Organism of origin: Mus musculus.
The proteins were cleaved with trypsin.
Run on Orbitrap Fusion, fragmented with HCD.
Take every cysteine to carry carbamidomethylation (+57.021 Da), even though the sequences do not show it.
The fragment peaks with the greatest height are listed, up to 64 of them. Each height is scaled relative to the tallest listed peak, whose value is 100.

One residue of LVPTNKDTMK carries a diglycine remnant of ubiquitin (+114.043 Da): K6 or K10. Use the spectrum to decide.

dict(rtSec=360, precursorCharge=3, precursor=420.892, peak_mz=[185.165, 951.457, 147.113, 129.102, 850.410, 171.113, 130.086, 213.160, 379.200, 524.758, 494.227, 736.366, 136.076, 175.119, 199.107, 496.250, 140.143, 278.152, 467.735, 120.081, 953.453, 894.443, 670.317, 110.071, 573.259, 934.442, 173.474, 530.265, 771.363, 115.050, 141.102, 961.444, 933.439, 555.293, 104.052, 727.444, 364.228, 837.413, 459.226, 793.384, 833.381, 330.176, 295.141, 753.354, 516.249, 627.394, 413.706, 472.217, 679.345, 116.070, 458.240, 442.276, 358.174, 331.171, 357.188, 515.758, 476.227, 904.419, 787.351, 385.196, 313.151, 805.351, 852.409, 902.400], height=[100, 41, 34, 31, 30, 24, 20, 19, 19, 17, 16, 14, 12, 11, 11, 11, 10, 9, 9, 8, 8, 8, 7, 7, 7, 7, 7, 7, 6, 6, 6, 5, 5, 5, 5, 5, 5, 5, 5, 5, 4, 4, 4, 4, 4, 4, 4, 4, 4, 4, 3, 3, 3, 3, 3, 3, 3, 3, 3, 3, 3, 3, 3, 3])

The site is K6: LVPTNK[+114.0429]DTMK. K6 fits y1 at 147.113, y3 at 379.200 and y4 at 494.227; the alternative, K10, fails to.

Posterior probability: 99%
Ion assignments:
* 147.113 = y1
* 278.152 = y2
* 379.200 = y3
* 494.227 = y4
* 736.366 = y5
* 850.410 = y6
* 951.457 = y7
* 476.227 = y7 2+
* 524.758 = y8 2+
* 213.160 = b2
* 129.102 = y1-H2O
* 130.086 = y1-NH3
* 833.381 = y6-NH3
* 933.439 = y7-H2O
* 515.758 = y8-H2O 2+
* 516.249 = y8-NH3 2+
* 185.165 = a2
* 171.113 = PT-CO internal
* 199.107 = PT internal
* 295.141 = PTN-H2O internal
* 313.151 = PTN internal
* 330.176 = K[+114.0429]D-CO internal
* 357.188 = NK[+114.0429] internal
* 358.174 = K[+114.0429]D internal
* 472.217 = NK[+114.0429]D internal
* 573.259 = TNK[+114.0429]D internal
* 670.317 = PTNK[+114.0429]D internal
* 771.363 = PTNK[+114.0429]DT internal
* 104.052 = imm M